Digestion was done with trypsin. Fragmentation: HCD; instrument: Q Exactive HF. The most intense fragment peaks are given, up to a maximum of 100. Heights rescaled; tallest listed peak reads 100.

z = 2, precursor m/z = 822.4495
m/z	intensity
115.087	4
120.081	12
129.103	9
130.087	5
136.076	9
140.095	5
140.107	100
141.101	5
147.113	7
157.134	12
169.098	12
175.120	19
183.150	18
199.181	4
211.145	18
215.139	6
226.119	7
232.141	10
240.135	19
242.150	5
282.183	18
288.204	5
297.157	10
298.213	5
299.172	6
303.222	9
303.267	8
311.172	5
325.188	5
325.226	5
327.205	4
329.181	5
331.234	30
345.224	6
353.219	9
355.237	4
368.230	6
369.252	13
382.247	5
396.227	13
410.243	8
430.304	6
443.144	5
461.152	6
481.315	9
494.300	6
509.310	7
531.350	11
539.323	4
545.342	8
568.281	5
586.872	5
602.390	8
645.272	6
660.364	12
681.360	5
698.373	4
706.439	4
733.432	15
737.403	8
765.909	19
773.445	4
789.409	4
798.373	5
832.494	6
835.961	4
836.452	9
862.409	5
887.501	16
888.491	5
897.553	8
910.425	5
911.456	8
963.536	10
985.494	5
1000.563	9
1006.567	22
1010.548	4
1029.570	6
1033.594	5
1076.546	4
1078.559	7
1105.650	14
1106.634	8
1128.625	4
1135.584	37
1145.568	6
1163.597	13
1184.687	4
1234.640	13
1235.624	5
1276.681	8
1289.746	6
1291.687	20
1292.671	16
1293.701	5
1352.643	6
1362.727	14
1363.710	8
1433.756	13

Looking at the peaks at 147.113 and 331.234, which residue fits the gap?
The gap is 184.121, which matches lysine (K) with propionylation, residue mass 184.121.

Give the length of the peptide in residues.
The peptide is 16 residues long.

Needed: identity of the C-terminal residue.
The residue is lysine (K).

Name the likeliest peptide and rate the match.
LPAAGVGDMVMATVK[+56.0262]K (0.90)

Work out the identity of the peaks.
y1-H2O at 129.10 | y1-NH3 at 130.09 | y1 at 147.11 | a2 at 183.15 | b2 at 211.15 | int. PAA at 240.14 | b3 at 282.18 | int. PAAG at 297.16 | int. AAGV at 299.17 | a4 at 325.23 | y2 at 331.23 | b4 at 353.22 | a5 at 382.25 | int. PAAGV at 396.23 | b5 at 410.24 | y3 at 430.30 | a6 at 481.32 | b6 at 509.31 | y4 at 531.35 | y5 at 602.39 | b8 at 681.36 | y6 at 733.43 | y15++ at 765.91 | y7 at 832.49 | b10 at 911.46 | y8 at 963.54 | y9 at 1078.56 | y10 at 1135.58 | y11 at 1234.64 | y12 at 1291.69 | y13 at 1362.73 | y14 at 1433.76